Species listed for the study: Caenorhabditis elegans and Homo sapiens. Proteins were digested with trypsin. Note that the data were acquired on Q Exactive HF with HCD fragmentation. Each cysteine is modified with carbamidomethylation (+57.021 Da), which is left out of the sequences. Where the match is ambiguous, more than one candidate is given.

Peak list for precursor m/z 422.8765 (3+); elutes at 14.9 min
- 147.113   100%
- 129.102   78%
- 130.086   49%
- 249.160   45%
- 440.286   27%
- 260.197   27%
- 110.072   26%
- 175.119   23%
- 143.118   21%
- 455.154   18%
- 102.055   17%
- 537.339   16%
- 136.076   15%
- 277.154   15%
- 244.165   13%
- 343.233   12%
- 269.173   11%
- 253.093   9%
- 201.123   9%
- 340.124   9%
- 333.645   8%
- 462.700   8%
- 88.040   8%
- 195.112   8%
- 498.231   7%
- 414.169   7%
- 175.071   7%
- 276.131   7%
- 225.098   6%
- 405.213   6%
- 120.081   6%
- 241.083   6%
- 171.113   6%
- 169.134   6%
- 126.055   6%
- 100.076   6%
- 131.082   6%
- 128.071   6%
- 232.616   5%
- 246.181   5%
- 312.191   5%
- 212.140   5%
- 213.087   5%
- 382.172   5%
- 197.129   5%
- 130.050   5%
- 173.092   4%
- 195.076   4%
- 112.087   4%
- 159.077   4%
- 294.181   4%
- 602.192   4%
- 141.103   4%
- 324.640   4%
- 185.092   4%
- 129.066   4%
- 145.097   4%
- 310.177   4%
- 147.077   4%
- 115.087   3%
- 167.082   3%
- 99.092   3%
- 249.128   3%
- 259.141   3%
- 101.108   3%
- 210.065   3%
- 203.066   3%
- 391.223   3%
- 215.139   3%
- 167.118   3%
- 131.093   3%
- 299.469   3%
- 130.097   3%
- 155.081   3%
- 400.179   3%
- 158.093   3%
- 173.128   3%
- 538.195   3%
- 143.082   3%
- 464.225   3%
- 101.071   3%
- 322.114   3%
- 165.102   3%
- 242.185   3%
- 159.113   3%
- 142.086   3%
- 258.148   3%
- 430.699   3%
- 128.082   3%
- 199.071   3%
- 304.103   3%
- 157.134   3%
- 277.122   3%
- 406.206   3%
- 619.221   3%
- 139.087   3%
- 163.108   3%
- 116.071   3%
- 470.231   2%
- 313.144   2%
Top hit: DSHDM[Oxidation]KPPPVK
How sure: 0.99
Modified residues: oxidation on M5
Chemical formula: C54H87N15O18S
Monoisotopic mass: 1265.6074 Da
Mass error: +0.2 ppm
Cleavages seen: 9 of 10
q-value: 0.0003
Protein: Chromo domain-containing protein (cec-5, Q19973)
Protein positions: 167-177
Precursor neutral mass: 1265.608 Da
Annotation:
| m/z | ion |
|---|---|
| 147.113 | y1 |
| 246.181 | y2 |
| 343.233 | y3 |
| 440.286 | y4 |
| 537.339 | y5 |
| 269.173 | y5 2+ |
| 203.066 | b2 |
| 340.124 | b3 |
| 455.154 | b4 |
| 602.192 | b5 |
| 414.169 | b7 2+ |
| 462.700 | b8 2+ |
| 129.102 | y1-H2O |
| 130.086 | y1-NH3 |
| 322.114 | b3-H2O |
| 88.040 | a1 |
| 175.071 | a2 |
| 294.181 | PPV internal |
| 101.108 | Imm-K |
| 110.072 | Imm-H |